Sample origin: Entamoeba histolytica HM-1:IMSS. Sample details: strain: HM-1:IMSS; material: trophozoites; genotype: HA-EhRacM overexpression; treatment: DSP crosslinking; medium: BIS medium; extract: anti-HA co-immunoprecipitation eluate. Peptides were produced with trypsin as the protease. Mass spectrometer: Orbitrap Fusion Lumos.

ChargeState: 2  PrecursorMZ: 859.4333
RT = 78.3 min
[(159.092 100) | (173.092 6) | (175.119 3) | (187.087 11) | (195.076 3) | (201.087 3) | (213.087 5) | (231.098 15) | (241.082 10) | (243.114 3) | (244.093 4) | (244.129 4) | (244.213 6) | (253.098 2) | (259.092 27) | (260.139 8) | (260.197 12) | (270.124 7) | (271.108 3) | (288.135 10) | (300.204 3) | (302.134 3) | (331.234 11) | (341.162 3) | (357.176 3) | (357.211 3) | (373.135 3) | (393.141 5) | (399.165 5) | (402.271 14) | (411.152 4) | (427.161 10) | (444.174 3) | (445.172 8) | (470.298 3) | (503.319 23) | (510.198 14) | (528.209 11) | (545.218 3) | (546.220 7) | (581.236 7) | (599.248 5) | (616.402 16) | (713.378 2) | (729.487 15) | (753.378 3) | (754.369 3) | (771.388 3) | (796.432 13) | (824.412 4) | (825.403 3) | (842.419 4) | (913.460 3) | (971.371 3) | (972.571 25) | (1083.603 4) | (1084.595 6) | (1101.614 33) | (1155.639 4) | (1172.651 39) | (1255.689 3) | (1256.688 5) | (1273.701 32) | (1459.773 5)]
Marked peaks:
260.197  y2
331.234  y3
402.271  y4
503.319  y5
616.402  y6
729.487  y7
972.571  y9
1101.614  y10
1172.651  y11
1273.701  y12
1459.773  y13
259.092  b2
445.172  b3
546.220  b4
1083.603  y10-H2O
1084.595  y10-NH3
1255.689  y12-H2O
241.082  b2-H2O
427.161  b3-H2O
528.209  b4-H2O
599.248  b5-H2O
971.371  b8-H2O
231.098  a2
173.092  TA internal
201.087  AE internal
244.093  EN internal
244.129  TAA internal
260.139  WT-CO internal
270.124  WT-H2O internal
288.135  WT internal
302.134  TAE internal
357.176  NEL internal
357.211  LTAA internal
373.135  ENE internal
444.174  AENE internal
159.092  immonium W
1256.688  y12-H2O isotope
Peptide call: EEWTAENELLTAALK (0.99)
Molecular formula: C76H120N18O27; Theoretical neutral mass: 1716.8570 Da; Error: -2.9 ppm; Matched intensity: 80%; Cleavages seen: 11 of 14; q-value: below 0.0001; Taxon: Entamoeba histolytica